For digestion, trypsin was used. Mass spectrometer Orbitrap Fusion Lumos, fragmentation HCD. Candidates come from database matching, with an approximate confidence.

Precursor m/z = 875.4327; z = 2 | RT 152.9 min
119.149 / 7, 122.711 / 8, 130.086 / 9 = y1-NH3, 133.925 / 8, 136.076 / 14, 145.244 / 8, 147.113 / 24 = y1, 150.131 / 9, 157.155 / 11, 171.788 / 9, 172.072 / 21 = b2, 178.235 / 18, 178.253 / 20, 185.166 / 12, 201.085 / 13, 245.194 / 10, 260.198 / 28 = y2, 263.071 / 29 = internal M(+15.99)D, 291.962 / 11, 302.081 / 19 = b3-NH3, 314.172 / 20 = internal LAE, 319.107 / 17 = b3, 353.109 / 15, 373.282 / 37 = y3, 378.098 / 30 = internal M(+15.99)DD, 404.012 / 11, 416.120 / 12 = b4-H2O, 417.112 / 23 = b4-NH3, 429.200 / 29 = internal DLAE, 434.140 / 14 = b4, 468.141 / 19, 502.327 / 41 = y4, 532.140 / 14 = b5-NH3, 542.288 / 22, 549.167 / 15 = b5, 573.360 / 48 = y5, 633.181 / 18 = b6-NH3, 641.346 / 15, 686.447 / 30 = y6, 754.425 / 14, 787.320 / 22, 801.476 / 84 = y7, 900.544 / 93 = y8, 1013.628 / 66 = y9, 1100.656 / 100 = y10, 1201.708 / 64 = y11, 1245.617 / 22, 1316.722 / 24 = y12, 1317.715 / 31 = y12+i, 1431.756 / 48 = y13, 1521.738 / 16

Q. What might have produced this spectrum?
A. GNM(+15.99)DDTSLVDLAELLK
Confidence in the match: 99%

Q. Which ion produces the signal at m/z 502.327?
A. The peak at m/z 502.327 comes from y4, that is, the last 4 residues (ELLK), charge 1+.